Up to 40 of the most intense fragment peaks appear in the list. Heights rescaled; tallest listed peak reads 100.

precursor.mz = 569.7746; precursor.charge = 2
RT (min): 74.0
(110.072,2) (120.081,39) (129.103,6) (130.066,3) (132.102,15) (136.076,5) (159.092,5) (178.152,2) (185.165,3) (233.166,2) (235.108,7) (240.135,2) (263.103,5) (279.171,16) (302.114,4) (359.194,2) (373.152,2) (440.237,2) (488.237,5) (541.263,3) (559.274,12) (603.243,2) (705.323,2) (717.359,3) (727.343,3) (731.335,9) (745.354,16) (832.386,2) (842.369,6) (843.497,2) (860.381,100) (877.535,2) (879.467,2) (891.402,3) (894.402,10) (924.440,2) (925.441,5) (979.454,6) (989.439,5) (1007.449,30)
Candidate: KETEAWDFL
Conf.: 99%
Modified residues: none
Elemental formula: C53H75N11O17
Monoisotopic mass: 1137.5342 Da
Precursor error: +0.4 ppm
Intensity explained: 81%
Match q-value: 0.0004
From protein: Non-structural maintenance of chromosomes element 3 homolog (NSMCE3, Q96MG7)
Location: 194-202
Protein's organism: Homo sapiens
Precursor neutral mass: 1137.535 Da
Residues the ladder does not order: K1-T3
Annotated peaks: {"F immonium": 120.081, "y1": 132.102, "W immonium": 159.092, "int. DF-CO": 235.108, "b2-H2O": 240.135, "int. DF": 263.103, "y2": 279.171, "int. WD": 302.114, "b3": 359.194, "int. AWD": 373.152, "b4": 488.237, "b5-H2O": 541.263, "b5": 559.274, "a6": 717.359, "b6-H2O": 727.343, "b6": 745.354, "a7": 832.386, "b7-H2O": 842.369, "b7": 860.381, "a8": 979.454, "b8-H2O": 989.439, "b8": 1007.449}

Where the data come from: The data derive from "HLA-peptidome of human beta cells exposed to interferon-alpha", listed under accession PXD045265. The origin of the sample is Homo sapiens. The peptides were not produced by a protease digestion step. Note that the instrument was Q Exactive HF.